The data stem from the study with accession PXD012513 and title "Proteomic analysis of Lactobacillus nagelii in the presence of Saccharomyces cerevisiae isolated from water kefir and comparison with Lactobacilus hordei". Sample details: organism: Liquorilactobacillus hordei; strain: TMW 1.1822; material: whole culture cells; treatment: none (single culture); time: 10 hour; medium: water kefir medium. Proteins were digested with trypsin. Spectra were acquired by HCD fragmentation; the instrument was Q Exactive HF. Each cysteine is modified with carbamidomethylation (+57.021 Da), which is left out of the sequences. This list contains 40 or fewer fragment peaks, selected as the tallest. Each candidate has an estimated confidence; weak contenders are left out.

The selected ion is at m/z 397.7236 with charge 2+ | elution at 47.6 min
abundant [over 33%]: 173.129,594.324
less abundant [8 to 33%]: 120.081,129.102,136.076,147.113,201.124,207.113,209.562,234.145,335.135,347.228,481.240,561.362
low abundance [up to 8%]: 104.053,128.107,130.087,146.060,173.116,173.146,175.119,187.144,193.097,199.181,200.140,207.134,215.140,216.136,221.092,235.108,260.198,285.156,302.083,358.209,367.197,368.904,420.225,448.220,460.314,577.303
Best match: SLGYNIK - 0.75
Neutral mass: 793.433 Da
Ions assigned: 173.129 -> a2, 594.324 -> y5, 136.076 -> imm Y, 129.102 -> y1-H2O, 201.124 -> b2, 147.113 -> y1, 335.135 -> GYN internal, 130.087 -> y1-NH3, 260.198 -> y2, 193.097 -> GY-CO internal, 577.303 -> y5-NH3, 221.092 -> GY internal, 448.220 -> LGYN internal